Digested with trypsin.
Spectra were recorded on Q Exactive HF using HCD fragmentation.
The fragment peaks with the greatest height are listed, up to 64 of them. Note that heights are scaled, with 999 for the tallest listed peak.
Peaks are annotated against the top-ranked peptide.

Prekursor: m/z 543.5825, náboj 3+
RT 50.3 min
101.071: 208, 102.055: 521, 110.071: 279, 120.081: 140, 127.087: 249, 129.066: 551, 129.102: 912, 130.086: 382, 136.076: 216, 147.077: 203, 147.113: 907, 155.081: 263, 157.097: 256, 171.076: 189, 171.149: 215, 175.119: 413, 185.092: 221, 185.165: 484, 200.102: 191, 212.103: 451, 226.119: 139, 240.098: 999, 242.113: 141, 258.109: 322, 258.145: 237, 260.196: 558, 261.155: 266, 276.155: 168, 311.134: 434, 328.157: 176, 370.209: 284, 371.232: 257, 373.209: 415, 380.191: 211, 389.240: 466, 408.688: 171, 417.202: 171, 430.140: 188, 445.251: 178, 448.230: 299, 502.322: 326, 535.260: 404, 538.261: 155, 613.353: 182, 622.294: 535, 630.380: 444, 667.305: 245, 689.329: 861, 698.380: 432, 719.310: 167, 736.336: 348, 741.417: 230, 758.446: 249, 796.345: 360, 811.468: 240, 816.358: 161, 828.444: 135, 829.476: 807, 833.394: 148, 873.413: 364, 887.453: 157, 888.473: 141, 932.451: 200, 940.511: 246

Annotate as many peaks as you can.
175.119 -> y1; 448.230 -> y3; 535.260 -> y4; 622.294 -> y5; 736.336 -> y6; 833.394 -> y7; 417.202 -> y7(2+); 380.191 -> b3; 538.261 -> b5; 667.305 -> b6; 796.345 -> b7; 719.310 -> y6-NH3; 816.358 -> y7-NH3; 408.688 -> y7-NH3(2+); 102.055 -> imm. E; 110.071 -> imm. H

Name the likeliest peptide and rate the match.
LEHSAEEPNSSSWR
Certainty: confident, 99%
Apparently also in the isolation window: EQAQQIELK, 2+, precursor 543.79. Ions: 147.113 -> y1; 258.109 -> b2; 260.196 -> y2; 389.240 -> y3; 502.322 -> y4; 630.380 -> y5; 829.476 -> y7